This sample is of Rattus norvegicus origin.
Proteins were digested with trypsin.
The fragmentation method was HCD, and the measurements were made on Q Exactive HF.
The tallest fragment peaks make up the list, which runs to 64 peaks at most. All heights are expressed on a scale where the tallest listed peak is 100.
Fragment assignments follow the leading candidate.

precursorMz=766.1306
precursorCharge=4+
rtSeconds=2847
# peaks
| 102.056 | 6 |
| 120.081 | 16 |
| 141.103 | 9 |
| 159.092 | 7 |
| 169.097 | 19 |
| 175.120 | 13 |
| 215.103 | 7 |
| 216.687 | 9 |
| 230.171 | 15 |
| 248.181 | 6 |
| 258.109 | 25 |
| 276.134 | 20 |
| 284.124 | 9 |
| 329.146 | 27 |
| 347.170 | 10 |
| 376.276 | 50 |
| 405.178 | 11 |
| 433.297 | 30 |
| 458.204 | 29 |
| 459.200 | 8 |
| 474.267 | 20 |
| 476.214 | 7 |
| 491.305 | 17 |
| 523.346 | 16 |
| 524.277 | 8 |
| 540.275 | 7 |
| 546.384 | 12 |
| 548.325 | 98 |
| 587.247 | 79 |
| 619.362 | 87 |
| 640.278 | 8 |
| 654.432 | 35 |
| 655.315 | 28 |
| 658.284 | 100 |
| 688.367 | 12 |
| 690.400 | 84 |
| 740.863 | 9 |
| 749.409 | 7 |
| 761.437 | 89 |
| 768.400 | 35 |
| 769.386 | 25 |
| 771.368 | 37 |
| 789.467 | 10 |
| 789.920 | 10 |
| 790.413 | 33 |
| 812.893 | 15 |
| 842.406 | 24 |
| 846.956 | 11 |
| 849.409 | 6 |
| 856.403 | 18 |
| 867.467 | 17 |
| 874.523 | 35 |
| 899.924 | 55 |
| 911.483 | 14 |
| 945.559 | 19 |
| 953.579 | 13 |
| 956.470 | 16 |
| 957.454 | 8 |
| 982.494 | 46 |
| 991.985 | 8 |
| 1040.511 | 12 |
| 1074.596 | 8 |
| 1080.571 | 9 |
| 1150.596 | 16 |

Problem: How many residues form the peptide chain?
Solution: 26 residues long.

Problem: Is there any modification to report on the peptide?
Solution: Yes, it has a TMT 6/10/11-plex tag on the N-terminus.

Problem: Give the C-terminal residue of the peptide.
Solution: Residue: arginine (R).

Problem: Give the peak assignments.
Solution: 175.12 (y1); 474.27 (y4); 849.41 (y7); 740.86 (y13^2); 769.39 (y14^2); 812.89 (y15^2); 856.40 (y16^2); 899.92 (y17^2); 956.47 (y18^2); 991.99 (y19^2); 1040.51 (y20^2); 524.28 (b2); 655.32 (b3); 768.40 (b4); 867.47 (b5); 982.49 (b6); 1150.60 (b8); 284.12 (internal DPA); 329.15 (internal SSGP); 476.21 (internal PAGSY); 102.06 (immonium E); 230.17 (whole tag)

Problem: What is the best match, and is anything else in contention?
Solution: [TMT6plex]-YMMIVDPAISSSGPAGSYRPYDEGLR (99%)

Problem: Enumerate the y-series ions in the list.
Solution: y1, y4, y7, y13, y14, y15, y16, y17, y18, y19 and y20.